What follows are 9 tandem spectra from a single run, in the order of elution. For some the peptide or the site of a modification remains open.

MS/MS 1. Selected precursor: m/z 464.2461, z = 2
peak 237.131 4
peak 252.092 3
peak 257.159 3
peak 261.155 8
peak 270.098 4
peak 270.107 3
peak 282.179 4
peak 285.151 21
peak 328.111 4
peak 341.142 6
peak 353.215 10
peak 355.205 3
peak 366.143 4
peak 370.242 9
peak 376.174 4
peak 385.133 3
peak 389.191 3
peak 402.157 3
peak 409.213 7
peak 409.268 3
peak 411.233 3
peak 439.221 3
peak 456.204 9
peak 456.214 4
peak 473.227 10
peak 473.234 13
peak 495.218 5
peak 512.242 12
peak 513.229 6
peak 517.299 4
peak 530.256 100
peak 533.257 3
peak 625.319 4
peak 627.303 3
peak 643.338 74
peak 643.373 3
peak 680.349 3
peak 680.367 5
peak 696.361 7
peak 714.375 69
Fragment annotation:
mz,ion
257.16,a4
261.16,y2
270.11,internal-GPD
285.15,b4
473.23,y4
512.24,y5-H2O
513.23,y5-NH3
530.26,y5
643.34,y6
696.36,y7-H2O
714.38,y7
Likeliest peptide: GGVALGPDNK (99%)

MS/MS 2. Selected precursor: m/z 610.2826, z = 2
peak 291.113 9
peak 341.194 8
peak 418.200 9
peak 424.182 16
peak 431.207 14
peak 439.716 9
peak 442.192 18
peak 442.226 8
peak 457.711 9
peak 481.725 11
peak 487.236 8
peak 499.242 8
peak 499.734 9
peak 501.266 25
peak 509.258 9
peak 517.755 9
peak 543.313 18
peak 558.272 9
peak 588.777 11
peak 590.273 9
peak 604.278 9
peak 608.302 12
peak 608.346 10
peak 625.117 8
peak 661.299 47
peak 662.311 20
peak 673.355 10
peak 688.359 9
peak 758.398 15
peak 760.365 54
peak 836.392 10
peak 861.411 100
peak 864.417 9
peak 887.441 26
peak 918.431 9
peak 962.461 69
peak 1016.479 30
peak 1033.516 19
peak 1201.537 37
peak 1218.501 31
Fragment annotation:
mz,ion
431.21,y8 2+
442.19,b5-H2O
481.73,y9 2+
501.27,y5
661.30,y6
760.37,y7
861.41,y8
962.46,y9
1016.48,y10-NH3
Likeliest peptide: DAATTVC(+57.02)TVN(-17.03)GK (70%)

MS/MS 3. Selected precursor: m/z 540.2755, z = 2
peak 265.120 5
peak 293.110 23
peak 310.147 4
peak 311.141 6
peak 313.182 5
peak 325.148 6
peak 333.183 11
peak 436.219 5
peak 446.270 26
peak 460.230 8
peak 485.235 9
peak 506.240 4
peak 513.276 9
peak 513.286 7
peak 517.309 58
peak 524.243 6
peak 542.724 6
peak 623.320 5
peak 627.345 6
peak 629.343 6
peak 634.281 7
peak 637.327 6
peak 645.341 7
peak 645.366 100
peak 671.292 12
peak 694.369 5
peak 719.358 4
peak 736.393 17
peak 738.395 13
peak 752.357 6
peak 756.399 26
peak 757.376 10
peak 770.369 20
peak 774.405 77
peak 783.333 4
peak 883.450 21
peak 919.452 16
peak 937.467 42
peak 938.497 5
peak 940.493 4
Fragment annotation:
mz,ion
265.12,internal-YQ(+0.98)-CO
293.11,internal-YQ(+0.98)
333.18,y3
446.27,y4
460.23,y8-H2O 2+
517.31,y5
627.35,y6-H2O
634.28,b6
645.37,y6
756.40,y7-H2O
757.38,y7-NH3
774.41,y7
919.45,y8-H2O
937.47,y8
Likeliest peptide: AAYQ(+0.98)QALSAR (99%)

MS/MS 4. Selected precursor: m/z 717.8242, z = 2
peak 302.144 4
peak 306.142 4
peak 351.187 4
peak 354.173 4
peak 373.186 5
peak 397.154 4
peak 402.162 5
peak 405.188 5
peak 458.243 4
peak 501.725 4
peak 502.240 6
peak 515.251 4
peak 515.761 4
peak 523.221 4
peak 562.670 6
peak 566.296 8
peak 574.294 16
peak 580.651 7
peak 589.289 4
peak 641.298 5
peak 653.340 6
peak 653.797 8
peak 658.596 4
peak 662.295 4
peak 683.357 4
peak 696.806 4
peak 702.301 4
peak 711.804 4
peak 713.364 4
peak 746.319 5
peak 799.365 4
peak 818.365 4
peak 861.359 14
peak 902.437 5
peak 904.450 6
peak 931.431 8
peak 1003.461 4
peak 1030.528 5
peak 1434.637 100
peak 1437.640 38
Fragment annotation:
mz,ion
302.14,b3
373.19,y4-NH3
501.73,y11 2+
574.29,y6
746.32,b8
861.36,b9
931.43,y10
1434.64,precursor
Likeliest peptide: PGFMAQGGDPSGTGR (60%)

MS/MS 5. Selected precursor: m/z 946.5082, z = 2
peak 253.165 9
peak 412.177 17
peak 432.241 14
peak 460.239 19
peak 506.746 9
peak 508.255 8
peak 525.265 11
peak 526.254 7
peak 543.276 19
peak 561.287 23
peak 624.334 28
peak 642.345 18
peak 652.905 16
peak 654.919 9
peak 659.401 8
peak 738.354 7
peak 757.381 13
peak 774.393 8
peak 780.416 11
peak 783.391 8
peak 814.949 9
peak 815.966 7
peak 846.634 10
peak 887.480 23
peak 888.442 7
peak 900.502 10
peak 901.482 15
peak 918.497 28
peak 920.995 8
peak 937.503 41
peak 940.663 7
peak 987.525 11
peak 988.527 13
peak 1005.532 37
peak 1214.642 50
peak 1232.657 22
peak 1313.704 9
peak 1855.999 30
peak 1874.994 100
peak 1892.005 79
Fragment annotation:
mz,ion
432.24,a5
460.24,b5
543.28,b6-H2O
561.29,b6
642.35,b7-H2O
774.39,b8
814.95,y17-H2O 2+
887.48,b9
918.50,y10
937.50,precursor-H2O 2+
987.53,y11-H2O
988.53,y11-H2O iso1
1005.53,y11
1214.64,y13-H2O
1232.66,y13
1313.70,y14-H2O
1892.01,precursor
Likeliest peptide: SSALTTVNLSGTGTSLGIGR (90%)

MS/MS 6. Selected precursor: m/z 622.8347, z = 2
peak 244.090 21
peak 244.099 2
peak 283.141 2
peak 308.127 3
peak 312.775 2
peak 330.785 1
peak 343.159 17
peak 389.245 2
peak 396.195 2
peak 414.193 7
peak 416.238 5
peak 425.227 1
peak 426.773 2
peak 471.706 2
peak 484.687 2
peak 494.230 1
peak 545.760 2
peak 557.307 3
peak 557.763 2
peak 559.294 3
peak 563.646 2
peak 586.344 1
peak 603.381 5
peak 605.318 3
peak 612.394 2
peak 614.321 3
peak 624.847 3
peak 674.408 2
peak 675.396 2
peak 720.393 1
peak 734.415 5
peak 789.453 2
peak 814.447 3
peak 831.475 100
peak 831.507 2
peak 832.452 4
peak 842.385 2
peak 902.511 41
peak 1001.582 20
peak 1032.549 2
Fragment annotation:
mz,ion
244.09,b2
343.16,b3
389.25,y3
396.20,b4-H2O
414.19,b4
416.24,y7 2+
494.23,b5-NH3
586.34,y5-NH3
603.38,y5
614.32,precursor-NH3 2+
734.42,y6
814.45,y7-NH3
831.48,y7
902.51,y8
1001.58,y9
Likeliest peptide: DQVAPMLTTLR (99%)

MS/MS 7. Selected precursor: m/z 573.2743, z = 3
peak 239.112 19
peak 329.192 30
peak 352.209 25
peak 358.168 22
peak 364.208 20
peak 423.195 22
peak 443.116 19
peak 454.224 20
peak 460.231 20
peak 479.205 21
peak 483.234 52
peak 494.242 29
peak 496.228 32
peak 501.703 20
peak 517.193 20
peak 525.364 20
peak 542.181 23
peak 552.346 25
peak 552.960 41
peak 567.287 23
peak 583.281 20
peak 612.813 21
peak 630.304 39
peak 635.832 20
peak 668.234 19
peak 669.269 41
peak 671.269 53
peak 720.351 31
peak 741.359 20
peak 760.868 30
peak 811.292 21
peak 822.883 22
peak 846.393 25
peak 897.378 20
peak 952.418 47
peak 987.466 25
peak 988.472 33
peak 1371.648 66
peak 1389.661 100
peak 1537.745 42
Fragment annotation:
mz,ion
239.11,b2
423.20,b7 2+
483.23,b4
494.24,y7 2+
496.23,b8-NH3 2+
630.30,b5
987.47,y7
1371.65,b11-H2O
1389.66,b11
Likeliest peptide: HTPFFTNYRPQFY (99%)

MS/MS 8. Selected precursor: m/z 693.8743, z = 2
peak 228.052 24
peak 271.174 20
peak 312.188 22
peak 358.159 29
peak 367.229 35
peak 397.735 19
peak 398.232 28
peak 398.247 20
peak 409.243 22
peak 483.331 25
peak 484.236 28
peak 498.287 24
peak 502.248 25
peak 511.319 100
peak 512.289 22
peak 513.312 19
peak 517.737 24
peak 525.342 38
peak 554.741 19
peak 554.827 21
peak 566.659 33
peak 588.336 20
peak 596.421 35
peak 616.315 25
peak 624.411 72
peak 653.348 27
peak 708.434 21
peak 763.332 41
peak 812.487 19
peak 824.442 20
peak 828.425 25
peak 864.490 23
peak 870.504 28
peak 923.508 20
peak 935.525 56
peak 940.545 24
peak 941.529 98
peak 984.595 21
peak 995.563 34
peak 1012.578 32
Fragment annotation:
mz,ion
358.16,y3-NH3
398.25,b5
483.33,a6
511.32,b6
624.41,b7
763.33,y7
812.49,b9
923.51,b10-H2O
941.53,b10
1012.58,b11
Likeliest peptide: VLGGAILTSEAINE (75%)

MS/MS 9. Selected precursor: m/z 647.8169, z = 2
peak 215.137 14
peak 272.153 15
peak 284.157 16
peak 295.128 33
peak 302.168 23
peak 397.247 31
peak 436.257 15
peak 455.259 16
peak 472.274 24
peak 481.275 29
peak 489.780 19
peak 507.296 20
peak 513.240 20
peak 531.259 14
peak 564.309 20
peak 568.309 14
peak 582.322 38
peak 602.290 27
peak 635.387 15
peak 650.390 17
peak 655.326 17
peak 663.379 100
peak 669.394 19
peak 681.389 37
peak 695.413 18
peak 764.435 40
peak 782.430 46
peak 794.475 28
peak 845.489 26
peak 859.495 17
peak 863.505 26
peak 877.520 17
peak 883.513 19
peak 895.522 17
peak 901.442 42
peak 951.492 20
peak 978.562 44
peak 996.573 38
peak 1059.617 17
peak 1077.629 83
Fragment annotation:
mz,ion
295.13,y2
513.24,b6-H2O
531.26,b6
602.29,b7
655.33,b8-H2O
901.44,b10
Likeliest peptide: AGTLGMAALDVFE (80%)

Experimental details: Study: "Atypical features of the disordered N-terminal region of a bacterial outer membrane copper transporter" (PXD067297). The sample was taken from Caulobacter vibrioides NA1000. Sample conditions: strain: NA1000; medium: PYE. Proteins were digested with trypsin. Spectra from timsTOF Pro.